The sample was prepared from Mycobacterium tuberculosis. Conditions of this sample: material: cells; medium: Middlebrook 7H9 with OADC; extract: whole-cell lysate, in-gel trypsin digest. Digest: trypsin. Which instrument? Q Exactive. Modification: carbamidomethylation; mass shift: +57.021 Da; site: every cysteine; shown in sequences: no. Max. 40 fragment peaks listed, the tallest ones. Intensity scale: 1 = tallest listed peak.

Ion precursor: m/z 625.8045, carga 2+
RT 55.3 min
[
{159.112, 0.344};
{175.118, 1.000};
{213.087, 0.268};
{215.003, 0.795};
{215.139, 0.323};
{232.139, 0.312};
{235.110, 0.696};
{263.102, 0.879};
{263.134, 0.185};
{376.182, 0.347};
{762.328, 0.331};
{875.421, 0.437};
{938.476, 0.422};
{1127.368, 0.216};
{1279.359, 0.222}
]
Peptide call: DFLLANTEDGR (prob. 0.99)
PTMs: none
Formula: C53H83N15O20
Mass error: +0.5 ppm
Intensity explained: 59%
Bond coverage: 5 of 10
Neutral mass: 1249.594 Da
Annotation:
[
{159.112, 0.344} = none;
{175.118, 1.000} = y1;
{213.087, 0.268} = none;
{215.003, 0.795} = none;
{215.139, 0.323} = none;
{232.139, 0.312} = y2;
{235.110, 0.696} = a2;
{263.102, 0.879} = b2;
{263.134, 0.185} = none;
{376.182, 0.347} = b3;
{762.328, 0.331} = y7;
{875.421, 0.437} = y8;
{938.476, 0.422} = none;
{1127.368, 0.216} = none;
{1279.359, 0.222} = none
]